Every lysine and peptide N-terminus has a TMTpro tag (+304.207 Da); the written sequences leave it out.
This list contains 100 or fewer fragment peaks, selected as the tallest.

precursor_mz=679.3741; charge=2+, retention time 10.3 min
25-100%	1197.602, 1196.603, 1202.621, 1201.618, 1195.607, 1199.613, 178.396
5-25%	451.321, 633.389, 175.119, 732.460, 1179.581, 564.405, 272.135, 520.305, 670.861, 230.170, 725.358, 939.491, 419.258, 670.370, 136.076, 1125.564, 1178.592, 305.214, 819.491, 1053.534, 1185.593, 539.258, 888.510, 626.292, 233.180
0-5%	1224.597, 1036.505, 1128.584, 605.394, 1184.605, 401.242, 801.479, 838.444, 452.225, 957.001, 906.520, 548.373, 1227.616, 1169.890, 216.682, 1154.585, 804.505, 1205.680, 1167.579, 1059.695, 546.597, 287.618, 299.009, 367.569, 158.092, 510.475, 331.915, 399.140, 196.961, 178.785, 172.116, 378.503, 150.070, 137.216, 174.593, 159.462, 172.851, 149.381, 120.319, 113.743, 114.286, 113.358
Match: NTIVSSYNR
Confidence: 99%
Chemical formula: C52[13C]7H97N15[15N]2O19
Calculated mass: 1356.7322 Da
Backbone bonds with an ion: 7 of 8
Measured neutral mass: 1356.734 Da
Order taken from the database: Y7-N8
Labelled peaks: 136.08 imm Y, 158.09 y1-NH3, 175.12 y1, 272.14 y2-NH3, 305.21 whole tag, 401.24 int TIVS, 419.26 b1, 452.23 y3, 520.31 b2, 539.26 y4, 605.39 a3, 626.29 y5, 633.39 b3, 670.37 prec-H2O^2, 670.86 prec-NH3^2, 725.36 y6, 732.46 b4, 801.48 b5-H2O, 819.49 b5, 838.44 y7, 888.51 b6-H2O, 906.52 b6, 939.49 y8

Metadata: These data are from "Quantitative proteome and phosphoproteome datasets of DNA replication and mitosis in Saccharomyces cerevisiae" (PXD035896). Sample from Saccharomyces cerevisiae. Conditions of this sample: strain: W303; material: cells; genotype: wild type; medium: YEPD (yeast extract, peptone, glucose); method: TMT isobaric labelling. Digestion protease: trypsin. Frag. method: HCD.